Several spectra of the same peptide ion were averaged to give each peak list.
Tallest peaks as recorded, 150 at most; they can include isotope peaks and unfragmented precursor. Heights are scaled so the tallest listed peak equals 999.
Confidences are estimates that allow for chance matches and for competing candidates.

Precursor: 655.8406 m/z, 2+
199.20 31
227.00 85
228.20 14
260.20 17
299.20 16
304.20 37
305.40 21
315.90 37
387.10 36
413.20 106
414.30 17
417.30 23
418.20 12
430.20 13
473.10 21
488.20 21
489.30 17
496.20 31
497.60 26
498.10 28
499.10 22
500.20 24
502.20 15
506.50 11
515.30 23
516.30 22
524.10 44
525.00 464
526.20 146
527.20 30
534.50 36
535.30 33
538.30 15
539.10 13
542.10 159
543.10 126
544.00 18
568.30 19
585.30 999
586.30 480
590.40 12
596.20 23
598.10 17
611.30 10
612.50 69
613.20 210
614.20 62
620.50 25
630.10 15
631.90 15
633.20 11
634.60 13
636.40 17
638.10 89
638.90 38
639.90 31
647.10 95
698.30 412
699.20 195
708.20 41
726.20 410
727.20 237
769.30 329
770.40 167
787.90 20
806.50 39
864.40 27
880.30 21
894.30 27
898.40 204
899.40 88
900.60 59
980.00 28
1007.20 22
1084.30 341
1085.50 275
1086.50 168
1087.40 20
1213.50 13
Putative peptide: PEWEALPAIER, high
Modifications: none
Molecular formula: C60H91N15O18
Monoisotopic mass: 1309.6667 Da
Cleavages seen: 8 of 10
Ions assigned:
| m/z | ion |
|---|---|
| 227.00 | b2 |
| 304.20 | y2 |
| 413.20 | b3 |
| 414.30 | b3 iso1 |
| 488.20 | y4 |
| 524.10 | b4-H2O |
| 542.10 | b4 |
| 585.30 | y5 |
| 586.30 | y5 iso1 |
| 613.20 | b5 |
| 614.20 | b5 iso1 |
| 698.30 | y6 |
| 699.20 | y6 iso1 |
| 708.20 | b6-H2O |
| 726.20 | b6 |
| 727.20 | b6 iso1 |
| 769.30 | y7 |
| 770.40 | y7 iso1 |
| 880.30 | y8-H2O |
| 894.30 | b8 |
| 898.40 | y8 |
| 899.40 | y8 iso1 |
| 1084.30 | y9 |
| 1085.50 | y9 iso1 |

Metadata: Sample source (organism): Escherichia coli. Fragmentation by CID. Expect fragment mass errors of up to 0.5 m/z.